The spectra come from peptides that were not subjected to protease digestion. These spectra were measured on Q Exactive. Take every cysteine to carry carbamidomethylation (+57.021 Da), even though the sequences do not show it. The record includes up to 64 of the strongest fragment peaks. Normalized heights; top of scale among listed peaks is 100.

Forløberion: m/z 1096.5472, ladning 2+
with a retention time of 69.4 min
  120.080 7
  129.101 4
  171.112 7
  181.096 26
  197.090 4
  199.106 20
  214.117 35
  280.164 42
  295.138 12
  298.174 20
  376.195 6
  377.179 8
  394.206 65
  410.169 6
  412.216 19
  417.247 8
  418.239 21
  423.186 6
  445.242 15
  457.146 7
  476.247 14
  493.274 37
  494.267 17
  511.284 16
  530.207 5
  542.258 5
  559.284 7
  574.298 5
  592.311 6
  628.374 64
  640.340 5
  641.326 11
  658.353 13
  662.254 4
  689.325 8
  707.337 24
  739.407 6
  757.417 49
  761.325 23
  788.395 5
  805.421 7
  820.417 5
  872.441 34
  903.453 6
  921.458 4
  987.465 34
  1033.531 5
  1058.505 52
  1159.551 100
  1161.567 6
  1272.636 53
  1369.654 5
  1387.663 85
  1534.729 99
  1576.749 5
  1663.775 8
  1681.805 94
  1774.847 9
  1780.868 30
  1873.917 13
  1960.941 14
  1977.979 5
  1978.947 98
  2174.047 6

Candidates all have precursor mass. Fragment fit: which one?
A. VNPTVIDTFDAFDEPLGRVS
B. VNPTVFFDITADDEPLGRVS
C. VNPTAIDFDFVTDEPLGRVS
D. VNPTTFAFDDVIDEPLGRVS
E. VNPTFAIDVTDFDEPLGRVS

Answer: B
Tally of matched b and y ions: 12 for A, 19 for B, 9 for C, 9 for D and 10 for E.

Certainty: 99%
Peak annotations:
  418.24 y4
  628.37 y6
  757.42 y7
  872.44 y8
  987.47 y9
  1058.51 y10
  1159.55 y11
  1272.64 y12
  1387.66 y13
  1534.73 y14
  1681.81 y15
  1780.87 y16
  214.12 b2
  412.22 b4
  511.28 b5
  658.35 b6
  805.42 b7
  1033.53 b9
  1774.85 b16
  739.41 y7-H2O
  1369.65 y13-H2O
  1663.78 y15-H2O
  1960.94 y18-H2O
  197.09 b2-NH3
  394.21 b4-H2O
  493.27 b5-H2O
  640.34 b6-H2O
  641.33 b6-NH3
  788.40 b7-NH3
  171.11 int(LG)
  181.10 int(PT-H2O)
  199.11 int(PT)
  280.16 int(PTV-H2O)
  298.17 int(PTV)
  410.17 int(FFD)
  445.24 int(PTVF)
  592.31 int(PTVFF)
  707.34 int(PTVFFD)
  120.08 F immonium